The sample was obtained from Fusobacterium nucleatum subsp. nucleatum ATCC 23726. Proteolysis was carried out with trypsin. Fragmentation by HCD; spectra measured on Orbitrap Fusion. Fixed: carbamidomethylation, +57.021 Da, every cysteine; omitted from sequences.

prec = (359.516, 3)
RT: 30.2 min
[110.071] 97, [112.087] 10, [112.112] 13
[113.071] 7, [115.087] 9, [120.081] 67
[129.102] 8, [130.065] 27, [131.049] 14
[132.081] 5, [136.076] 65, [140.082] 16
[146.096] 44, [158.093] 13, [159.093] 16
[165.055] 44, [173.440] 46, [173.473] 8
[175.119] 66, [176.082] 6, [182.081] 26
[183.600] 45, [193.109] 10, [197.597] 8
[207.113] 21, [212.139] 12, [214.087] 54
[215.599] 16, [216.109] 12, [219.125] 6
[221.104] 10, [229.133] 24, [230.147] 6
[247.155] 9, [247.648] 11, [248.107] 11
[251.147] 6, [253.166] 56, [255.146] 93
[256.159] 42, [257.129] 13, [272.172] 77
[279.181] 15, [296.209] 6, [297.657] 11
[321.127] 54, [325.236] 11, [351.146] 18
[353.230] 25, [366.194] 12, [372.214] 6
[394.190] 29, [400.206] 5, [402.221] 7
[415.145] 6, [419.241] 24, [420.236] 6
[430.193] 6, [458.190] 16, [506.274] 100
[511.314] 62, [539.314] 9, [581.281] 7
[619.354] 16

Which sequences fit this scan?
{"[Delta:H(2)C(2)]-FM[Oxidation]HISFPR": "90%"}

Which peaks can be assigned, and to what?
ion	m/z
y4	506.27
imm(H)	110.07
y2-NH3	255.15
y2	272.17
imm(F)	120.08
y1	175.12
b2	321.13
a1	146.10
b3-CH4SO	394.19
y3	419.24
b3	458.19
y5	619.35
y1-NH3	158.09
b2-CH4SO	257.13
imm(R-NH3)	112.09
a3	430.19

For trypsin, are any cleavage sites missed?
The peptide contains none.

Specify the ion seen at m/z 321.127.
The identity of the m/z 321.127 peak is b2: the first 2 residues (FM), charge 1+.

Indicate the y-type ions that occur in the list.
y1, y2, y3, y4 and y5.